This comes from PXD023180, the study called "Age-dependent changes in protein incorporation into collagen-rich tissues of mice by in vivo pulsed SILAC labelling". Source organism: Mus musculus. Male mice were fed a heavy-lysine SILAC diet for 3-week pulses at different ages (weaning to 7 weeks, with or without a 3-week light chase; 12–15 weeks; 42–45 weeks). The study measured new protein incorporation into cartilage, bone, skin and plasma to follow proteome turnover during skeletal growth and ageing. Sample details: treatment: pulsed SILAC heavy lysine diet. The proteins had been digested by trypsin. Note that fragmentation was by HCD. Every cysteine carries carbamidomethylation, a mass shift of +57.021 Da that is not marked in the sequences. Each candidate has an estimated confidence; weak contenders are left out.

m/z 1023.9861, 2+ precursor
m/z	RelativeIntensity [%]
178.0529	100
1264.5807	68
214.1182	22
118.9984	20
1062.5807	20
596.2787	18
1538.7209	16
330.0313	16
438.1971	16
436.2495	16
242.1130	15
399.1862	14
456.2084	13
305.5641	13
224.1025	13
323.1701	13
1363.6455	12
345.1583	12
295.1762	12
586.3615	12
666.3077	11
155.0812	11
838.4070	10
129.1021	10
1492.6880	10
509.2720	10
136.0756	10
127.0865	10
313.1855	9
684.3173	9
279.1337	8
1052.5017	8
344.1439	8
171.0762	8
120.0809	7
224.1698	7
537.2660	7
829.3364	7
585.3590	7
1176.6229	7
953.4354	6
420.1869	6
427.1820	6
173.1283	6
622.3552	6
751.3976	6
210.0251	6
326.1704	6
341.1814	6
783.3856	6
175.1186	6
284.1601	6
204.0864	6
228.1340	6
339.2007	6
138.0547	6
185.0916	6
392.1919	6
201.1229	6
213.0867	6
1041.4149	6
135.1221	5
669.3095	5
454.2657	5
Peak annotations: {"y2 +AK[+6.0201]": 224.1698, "y3 +D": 339.2007, "y4 +P": 436.2495, "y5 +C": 596.2787, "y7 +LE": 838.4070, "y8 +D": 953.4354, "y9 +V": 1052.5017, "y11 +PD": 1264.5807, "y12 +V": 1363.6455, "y13 +E": 1492.6880, "b2 +GP": 155.0812, "b3 +S": 242.1130, "b4 +V": 341.1814, "b5 +D": 456.2084, "b7 +VE": 684.3173, "b8 +V": 783.3856, "y1-H2O": 135.1221, "b3-H2O": 224.1025, "b4-H2O": 323.1701, "b5-H2O": 438.1971, "b6-H2O": 537.2660, "b7-H2O": 666.3077, "a2": 127.0865, "a3": 214.1182, "a4": 313.1855, "int PS": 185.0916, "int PD": 213.0867, "int PSV": 284.1601, "int EVP": 326.1704, "int DVE": 344.1439, "int PSVD": 399.1862, "int PDVD": 427.1820, "int PDVDLE": 669.3095}
Likeliest peptide: GPSVDVEVPDVDLECPDAK[+6.0201]
Certainty: firm, 99%
Other possibilities: nothing close
Formula: C80[13C]6H137N21O34S
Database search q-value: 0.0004
Protein: AHNAK nucleoprotein (Ahnak, E9Q616)
Taxon: Mus musculus
Precursor neutral mass: 2045.958 Da
Stretches of unproven order: G1-P2, P9-D10, L13-E14, A18-K19